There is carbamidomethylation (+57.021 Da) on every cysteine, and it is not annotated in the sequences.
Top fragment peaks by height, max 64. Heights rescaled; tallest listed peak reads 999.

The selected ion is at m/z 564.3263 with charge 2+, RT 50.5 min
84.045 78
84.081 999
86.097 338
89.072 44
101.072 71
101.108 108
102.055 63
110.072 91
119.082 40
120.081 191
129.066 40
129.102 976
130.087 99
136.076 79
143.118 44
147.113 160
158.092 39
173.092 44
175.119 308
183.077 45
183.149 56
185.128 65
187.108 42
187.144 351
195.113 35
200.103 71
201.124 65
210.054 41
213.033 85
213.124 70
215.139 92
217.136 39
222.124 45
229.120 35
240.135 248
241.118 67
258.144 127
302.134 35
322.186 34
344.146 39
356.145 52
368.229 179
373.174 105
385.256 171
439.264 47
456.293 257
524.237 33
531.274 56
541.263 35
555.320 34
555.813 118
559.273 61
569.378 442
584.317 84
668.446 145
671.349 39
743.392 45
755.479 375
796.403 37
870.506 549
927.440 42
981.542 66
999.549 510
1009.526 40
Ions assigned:
175.119	y1 +R
385.256	y3 +PI
456.293	y4 +A
569.378	y5 +I
668.446	y6 +V
755.479	y7 +S
870.506	y8 +D
999.549	y9 +E
258.144	b2 +KE
373.174	b3 +D
559.273	b5 +SV
743.392	b7 +IA
158.092	y1-NH3
368.229	y3-NH3
439.264	y4-NH3
981.542	y9-H2O
240.135	b2-H2O
241.118	b2-NH3
356.145	b3-NH3
541.263	b5-H2O
101.108	a1
531.274	a5
555.320	parent-H2O++
555.813	parent-NH3++
185.128	int(IA)
187.108	int(SV)
302.134	int(DSV)
84.045	imm E-H2O
84.081	imm K-NH3
86.097	imm L/I
102.055	imm E
Call: KEDSVIAPIR [0.99]
Mods: none; Precursor mass error: +3.0 ppm; Share of listed intensity explained: 64%; Bond coverage: 8 of 9; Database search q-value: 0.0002; Source protein: Cytochrome c oxidase subunit 4 (cox-4, Q9U329); Position in protein: 61-70; Taxon: Caenorhabditis elegans; Neutral mass: 1126.638 Da

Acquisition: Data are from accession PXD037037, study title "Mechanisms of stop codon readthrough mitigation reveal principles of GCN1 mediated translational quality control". The study covers Caenorhabditis elegans and Homo sapiens. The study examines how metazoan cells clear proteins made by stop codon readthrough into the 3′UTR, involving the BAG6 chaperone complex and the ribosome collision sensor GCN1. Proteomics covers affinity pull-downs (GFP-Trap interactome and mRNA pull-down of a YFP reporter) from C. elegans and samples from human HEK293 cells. Proteins were subjected to digestion with trypsin. The mass spectrometer used was Q Exactive HF, with HCD as the fragmentation method.